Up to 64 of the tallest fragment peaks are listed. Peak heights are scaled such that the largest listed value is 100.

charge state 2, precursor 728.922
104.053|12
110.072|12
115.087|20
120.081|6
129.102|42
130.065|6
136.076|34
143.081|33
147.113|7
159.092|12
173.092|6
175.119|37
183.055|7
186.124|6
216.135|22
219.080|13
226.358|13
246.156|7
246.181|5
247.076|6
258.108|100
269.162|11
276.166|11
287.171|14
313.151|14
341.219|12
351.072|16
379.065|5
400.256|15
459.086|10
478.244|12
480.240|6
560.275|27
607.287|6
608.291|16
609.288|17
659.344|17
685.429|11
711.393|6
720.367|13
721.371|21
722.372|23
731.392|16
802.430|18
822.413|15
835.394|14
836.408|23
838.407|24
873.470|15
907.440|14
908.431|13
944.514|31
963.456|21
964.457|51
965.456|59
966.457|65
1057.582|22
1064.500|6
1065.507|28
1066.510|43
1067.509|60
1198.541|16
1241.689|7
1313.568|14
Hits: {"SKAILAAAGIAEN[+0.9840]VK": "about even, 60%"}
Precursor neutral mass: 1455.829 Da
Identified fragments: [(129.102, "y1-H2O"), (147.113, "y1"), (216.135, "b2"), (246.181, "y2"), (269.162, "b3-H2O"), (287.171, "b3"), (400.256, "b4"), (731.392, "y7"), (802.430, "y8"), (873.470, "y9"), (944.514, "y10"), (1057.582, "y11")]

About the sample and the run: The protease used was trypsin. Spectra were recorded on Q Exactive HF using HCD fragmentation.